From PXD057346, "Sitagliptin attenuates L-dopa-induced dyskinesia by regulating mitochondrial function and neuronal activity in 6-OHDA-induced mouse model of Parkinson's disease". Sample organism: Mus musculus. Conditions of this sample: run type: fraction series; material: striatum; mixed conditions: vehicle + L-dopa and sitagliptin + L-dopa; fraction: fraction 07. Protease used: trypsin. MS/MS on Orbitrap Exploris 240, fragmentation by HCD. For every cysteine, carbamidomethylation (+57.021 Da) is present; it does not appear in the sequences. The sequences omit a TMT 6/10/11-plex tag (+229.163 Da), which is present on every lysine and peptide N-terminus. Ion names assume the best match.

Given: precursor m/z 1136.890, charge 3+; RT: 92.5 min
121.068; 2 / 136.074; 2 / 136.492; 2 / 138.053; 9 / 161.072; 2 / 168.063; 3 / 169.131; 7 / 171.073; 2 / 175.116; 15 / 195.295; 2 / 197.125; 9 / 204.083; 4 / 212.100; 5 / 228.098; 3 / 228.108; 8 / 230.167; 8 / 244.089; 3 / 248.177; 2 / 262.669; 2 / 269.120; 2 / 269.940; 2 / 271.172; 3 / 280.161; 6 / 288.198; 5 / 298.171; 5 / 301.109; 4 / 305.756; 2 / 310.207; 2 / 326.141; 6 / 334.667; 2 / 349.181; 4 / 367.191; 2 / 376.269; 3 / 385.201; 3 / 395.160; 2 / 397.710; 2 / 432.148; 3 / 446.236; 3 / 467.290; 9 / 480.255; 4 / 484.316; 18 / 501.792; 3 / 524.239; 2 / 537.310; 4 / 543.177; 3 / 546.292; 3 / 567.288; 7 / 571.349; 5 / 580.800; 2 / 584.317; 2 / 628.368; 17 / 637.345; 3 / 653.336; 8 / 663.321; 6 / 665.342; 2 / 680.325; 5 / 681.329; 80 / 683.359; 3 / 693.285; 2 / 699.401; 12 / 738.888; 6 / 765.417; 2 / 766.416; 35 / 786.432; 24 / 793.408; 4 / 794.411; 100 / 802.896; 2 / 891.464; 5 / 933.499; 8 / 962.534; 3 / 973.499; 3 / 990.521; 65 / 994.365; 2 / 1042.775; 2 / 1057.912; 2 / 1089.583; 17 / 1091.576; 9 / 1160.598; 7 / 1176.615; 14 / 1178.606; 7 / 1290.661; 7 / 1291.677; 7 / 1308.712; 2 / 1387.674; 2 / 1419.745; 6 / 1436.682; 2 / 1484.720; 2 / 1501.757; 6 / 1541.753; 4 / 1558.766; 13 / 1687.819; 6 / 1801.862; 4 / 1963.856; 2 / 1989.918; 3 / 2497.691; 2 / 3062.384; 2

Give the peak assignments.
175.116,y1 +R
288.198,y2 +L
484.316,y4 +PV
571.349,y5 +S
628.368,y6 +G
699.401,y7 +A
786.432,y8 +S
933.499,y9 +F
990.521,y10 +G
1089.583,y11 +V
1176.615,y12 +S
1290.661,y13 +N
1501.757,y15 +PN
1558.766,y16 +G
1687.819,y17 +E
1801.862,y18 +N
1989.918,y20 +GM
480.255,b2 +SY
567.288,b3 +S
681.329,b4 +N
794.411,b5 +I
891.464,b6 +P
1091.576,b8 +VT
1178.606,b9 +S
1291.677,b10 +L
1419.745,b11 +Q
271.172,y2-NH3
467.290,y4-NH3
973.499,y10-NH3
1387.674,y14-NH3
1484.720,y15-NH3
1541.753,y16-NH3
663.321,b4-H2O
1160.598,b9-H2O
653.336,a4
766.416,a5
169.131,internal PV-CO
197.125,internal PV
212.100,internal PN
244.089,internal NE
269.120,internal GPN
280.161,internal PVT-H2O
298.171,internal PVT
301.109,internal NEG
310.207,internal IPV
326.141,internal PNN
385.201,internal PVTS
432.148,internal GMNE
136.074,imm(Y)
230.167,whole tag

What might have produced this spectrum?
1. SYSNIPVTSLQGMNEGPNNSVGFSAGSPVLR	0.99

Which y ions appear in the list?
y1, y2, y4, y5, y6, y7, y8, y9, y10, y11, y12, y13, y15, y16, y17, y18 and y20.

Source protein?
Nuclear receptor coactivator 1 (Ncoa1, P70365), residues 533 to 563.